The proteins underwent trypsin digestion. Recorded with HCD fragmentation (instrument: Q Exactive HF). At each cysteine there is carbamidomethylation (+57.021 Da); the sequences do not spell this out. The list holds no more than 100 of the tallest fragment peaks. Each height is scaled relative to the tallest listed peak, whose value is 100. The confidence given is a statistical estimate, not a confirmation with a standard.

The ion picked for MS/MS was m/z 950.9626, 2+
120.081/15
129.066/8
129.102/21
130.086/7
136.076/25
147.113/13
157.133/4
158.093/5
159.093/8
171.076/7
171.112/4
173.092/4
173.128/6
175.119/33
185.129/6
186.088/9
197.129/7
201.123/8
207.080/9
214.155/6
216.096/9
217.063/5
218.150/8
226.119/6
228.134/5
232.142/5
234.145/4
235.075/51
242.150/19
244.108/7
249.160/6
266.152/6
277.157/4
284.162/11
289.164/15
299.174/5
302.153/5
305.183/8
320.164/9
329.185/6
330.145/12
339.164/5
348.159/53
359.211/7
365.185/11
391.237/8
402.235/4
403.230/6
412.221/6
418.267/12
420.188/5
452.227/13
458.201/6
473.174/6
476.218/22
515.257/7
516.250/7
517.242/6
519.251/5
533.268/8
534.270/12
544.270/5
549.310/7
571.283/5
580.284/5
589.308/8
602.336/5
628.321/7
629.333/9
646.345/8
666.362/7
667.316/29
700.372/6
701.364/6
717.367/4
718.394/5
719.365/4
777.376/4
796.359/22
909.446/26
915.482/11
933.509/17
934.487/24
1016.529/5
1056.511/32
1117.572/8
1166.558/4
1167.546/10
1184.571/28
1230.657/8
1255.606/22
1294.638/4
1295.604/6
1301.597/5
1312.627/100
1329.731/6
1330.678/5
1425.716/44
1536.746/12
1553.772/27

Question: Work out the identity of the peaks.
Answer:
  175.119 y1 +R
  232.142 y2 +G
  289.164 y3 +G
  452.227 y4 +Y
  580.284 y5 +Q
  667.316 y6 +S
  796.359 y7 +E
  909.446 y8 +L
  1056.511 y9 +F
  1184.571 y10 +Q
  1255.606 y11 +A
  1312.627 y12 +G
  1425.716 y13 +L
  1553.772 y14 +Q
  235.075 b2 +M(ox)S
  348.159 b3 +I
  476.218 b4 +Q
  589.308 b5 +L
  717.367 b7 +GA
  158.093 y1-NH3
  1166.558 y10-H2O
  1167.546 y10-NH3
  1295.604 y12-NH3
  1536.746 y14-NH3
  171.076 b2-CH4SO
  217.063 b2-H2O
  284.162 b3-CH4SO
  330.145 b3-H2O
  412.221 b4-CH4SO
  207.080 a2
  320.164 a3
  129.066 internal-GA
  171.112 internal-LG
  173.128 internal-SI-CO
  201.123 internal-SI
  214.155 internal-IQ-CO
  242.150 internal-IQ
  299.174 internal-QLG
  120.081 Imm-F
  136.076 Imm-Y

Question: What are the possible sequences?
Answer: M(ox)SIQLGAQFLESQYGGR
Chance of being right: 0.99

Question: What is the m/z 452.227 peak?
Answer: The identity of the m/z 452.227 peak is y4: the last 4 residues (YGGR), charge 1+.

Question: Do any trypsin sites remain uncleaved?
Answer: Zero.

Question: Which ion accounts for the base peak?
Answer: The signal at m/z 1312.627 corresponds to y12, namely the last 12 residues (GAQFLESQYGGR), charge 1+.

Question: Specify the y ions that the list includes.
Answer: y1, y2, y3, y4, y5, y6, y7, y8, y9, y10, y11, y12, y13 and y14.